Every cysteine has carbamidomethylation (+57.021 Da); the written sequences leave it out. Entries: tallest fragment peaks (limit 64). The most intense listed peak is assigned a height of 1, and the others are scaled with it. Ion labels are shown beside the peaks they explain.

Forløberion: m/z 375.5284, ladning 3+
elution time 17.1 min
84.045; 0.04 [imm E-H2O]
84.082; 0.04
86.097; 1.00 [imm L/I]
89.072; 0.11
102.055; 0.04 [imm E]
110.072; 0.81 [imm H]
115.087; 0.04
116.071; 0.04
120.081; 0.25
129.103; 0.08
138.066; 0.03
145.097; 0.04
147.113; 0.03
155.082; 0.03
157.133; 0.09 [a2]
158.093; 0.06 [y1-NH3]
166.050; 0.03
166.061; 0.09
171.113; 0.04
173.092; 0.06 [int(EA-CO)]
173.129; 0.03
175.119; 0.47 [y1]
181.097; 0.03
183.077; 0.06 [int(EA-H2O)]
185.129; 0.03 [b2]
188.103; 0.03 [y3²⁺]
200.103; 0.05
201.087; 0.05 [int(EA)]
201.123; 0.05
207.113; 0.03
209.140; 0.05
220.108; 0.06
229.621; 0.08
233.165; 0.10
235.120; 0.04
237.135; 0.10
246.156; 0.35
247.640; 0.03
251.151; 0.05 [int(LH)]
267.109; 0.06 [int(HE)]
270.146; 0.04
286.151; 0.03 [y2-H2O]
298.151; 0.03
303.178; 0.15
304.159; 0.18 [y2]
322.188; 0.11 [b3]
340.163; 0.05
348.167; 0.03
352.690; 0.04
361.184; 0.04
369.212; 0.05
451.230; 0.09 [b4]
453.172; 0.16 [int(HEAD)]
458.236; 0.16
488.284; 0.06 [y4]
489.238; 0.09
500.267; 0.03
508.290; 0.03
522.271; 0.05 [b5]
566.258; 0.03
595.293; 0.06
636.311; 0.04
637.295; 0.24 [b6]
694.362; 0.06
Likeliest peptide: ALHEADIAER (prob. 0.99)
Chemical formula: C47H77N15O17
Calculated monoisotopic mass: 1123.5622 Da
Matched intensity: 57%
Cleavages seen: 8 of 9
Protein's organism: Myxococcus xanthus
Observed mass: 1123.563 Da

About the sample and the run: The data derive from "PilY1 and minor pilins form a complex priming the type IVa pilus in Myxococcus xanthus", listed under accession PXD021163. The biological material was derived from Myxococcus xanthus DK 1622. Recorded for this sample: strain: DK1622 derivative. Peptides were produced with trypsin as the protease. Spectra from Q Exactive.